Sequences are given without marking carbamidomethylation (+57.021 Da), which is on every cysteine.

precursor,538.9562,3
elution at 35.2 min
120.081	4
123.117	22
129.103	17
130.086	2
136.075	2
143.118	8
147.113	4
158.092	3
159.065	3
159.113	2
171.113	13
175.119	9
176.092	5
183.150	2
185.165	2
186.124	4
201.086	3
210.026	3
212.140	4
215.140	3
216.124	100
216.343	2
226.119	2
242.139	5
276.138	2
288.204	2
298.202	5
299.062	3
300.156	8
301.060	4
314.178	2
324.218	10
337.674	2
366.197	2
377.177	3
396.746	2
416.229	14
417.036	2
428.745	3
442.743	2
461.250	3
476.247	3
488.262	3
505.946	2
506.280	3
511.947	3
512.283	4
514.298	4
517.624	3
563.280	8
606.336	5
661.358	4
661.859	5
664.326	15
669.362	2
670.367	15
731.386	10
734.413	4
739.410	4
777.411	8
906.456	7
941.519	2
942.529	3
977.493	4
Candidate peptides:
1. M[+15.9949]KQNRPIPQW[+31.9898]IR [highly likely]
Formula: C70H115N23O19S
Theoretical neutral mass: 1613.8460 Da
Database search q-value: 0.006
Taxon: Ectocarpus siliculosus
Observed mass: 1613.847 Da
Order taken from the database: N4-R5, P6-I7, P8-W10
Peak assignments: y1-NH3 (158.092); y1 (175.119); b2-CH4SO (212.140); b2 (276.138); y2 (288.204); b5²⁺ (337.674); y5²⁺ (366.197); b7²⁺ (442.743); y3-H2O (488.262); precursor-CH4SO³⁺ (517.624); y9²⁺ (606.336); y10-NH3²⁺ (661.859); y10²⁺ (670.367); y5 (731.386); y11²⁺ (734.413); y7 (941.519)

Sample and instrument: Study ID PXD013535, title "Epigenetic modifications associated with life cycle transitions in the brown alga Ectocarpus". The sample analysed here came from Ectocarpus siliculosus. Sample details: strain: Ec32; material: histones from isolated nuclei; extract: acid-extracted histones, SDS-PAGE gel band, protease digest. The digest was prepared with trypsin. Instrument: Q Exactive HF-X (fragmentation by HCD).